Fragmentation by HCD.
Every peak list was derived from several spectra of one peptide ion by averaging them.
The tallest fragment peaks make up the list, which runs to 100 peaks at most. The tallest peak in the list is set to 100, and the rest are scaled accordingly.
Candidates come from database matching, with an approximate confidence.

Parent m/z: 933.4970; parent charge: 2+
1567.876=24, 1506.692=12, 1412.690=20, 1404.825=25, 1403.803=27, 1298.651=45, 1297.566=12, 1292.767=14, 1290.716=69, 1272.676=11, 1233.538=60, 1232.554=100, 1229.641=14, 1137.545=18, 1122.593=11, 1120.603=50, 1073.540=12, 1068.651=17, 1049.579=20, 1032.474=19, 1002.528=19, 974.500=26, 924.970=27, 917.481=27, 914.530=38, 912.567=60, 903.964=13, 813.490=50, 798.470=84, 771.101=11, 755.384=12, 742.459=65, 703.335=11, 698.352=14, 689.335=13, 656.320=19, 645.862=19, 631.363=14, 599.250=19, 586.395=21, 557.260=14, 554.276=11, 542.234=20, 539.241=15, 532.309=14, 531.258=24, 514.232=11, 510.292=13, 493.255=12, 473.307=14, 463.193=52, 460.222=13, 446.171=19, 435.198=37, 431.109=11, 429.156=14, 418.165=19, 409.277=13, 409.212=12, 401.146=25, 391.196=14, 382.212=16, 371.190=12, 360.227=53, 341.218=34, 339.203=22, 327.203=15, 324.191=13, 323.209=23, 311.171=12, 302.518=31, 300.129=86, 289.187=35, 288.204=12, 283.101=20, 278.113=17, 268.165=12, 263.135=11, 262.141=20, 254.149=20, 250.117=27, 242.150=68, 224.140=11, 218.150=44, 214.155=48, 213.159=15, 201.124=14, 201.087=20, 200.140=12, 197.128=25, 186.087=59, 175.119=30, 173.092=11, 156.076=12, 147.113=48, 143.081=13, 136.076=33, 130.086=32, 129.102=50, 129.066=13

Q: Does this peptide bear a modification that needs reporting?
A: None to report.

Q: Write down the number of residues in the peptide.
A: 18 residues in total.

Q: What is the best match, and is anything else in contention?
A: {"ANNYLGLANHPDLIAAAK": "firm, 99%"}

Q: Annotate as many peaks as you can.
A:
300.129	b3
798.470	y8
1290.716	y13
242.150	internal GLA
186.087	b2
360.227	y4
463.193	b4
129.102	y1-H2O
1120.603	y11
147.113	y1
218.150	y2
435.198	a4
289.187	y3
136.076	imm. Y
130.086	y1-NH3
1403.803	y14
924.970	parent-NH3++
1404.825	y14 isotope
586.395	y6
1049.579	y10
283.101	b3-NH3
446.171	b4-NH3
645.862	y13++
327.203	internal IAAA
201.124	y2-NH3
391.196	internal NYL
473.307	y5
510.292	internal PDLIA
200.140	y2-H2O

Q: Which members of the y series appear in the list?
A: y1, y2, y3, y4, y5, y6, y8, y10, y11, y13 and y14.